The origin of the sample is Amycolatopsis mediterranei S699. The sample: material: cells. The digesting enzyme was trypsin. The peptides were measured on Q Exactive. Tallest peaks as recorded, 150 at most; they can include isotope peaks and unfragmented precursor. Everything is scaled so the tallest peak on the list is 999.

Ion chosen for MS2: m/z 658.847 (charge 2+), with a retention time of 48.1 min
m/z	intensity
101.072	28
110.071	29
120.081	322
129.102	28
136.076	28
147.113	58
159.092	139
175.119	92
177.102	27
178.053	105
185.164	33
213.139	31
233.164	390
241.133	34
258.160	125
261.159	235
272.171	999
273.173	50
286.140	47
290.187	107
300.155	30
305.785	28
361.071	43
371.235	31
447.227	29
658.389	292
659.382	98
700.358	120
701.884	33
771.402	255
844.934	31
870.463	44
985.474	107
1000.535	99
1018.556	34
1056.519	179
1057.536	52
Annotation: 272.171: y2 | 233.164: a2 | 120.081: imm(F) | 771.402: y7 | 261.159: b2 | 1056.519: y10 | 700.358: y6 | 985.474: y9 | 175.119: y1 | 273.173: y2 isotope | 286.140: int ADV | 870.463: y8 | 300.155: int LAD | 447.227: b4
Match: FLADVAAELDPR
Conf.: very high, 99%
Mods: none | Cleavages seen: 7 of 11 | Source protein: Uncharacterized protein (RAM_06470, A0A9R0NSF7) | Location: 106-117 | Order taken from the database: F1-L2, A7-D10